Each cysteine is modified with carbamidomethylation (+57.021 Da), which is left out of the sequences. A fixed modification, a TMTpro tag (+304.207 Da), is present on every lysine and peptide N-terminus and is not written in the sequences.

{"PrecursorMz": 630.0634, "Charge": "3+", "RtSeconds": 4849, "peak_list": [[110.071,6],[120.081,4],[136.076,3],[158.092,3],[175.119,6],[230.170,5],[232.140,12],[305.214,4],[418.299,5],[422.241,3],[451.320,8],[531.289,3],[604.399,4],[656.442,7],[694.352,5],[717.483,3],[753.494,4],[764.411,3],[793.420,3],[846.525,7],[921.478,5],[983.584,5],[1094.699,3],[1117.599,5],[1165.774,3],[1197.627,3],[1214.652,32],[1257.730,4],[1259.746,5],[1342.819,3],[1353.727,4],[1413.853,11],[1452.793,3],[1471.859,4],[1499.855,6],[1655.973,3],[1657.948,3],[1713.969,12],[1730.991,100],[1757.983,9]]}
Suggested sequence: DKMLVIEK (confidence 0.45); or KDMVILEK (confidence 0.15); or none of these (confidence 0.40)
Observed mass: 1887.168 Da
Peaks accounted for under the best match: whole tag (305.21) | y1 (451.32) | b3 (983.58)

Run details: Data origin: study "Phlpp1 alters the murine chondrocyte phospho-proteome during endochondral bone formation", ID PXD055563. The sample comes from Mus musculus. The sample: material: chondrocytes; extract: total protein (unenriched); fraction: 01. Protease used: trypsin. The spectra were recorded on Orbitrap Fusion Lumos.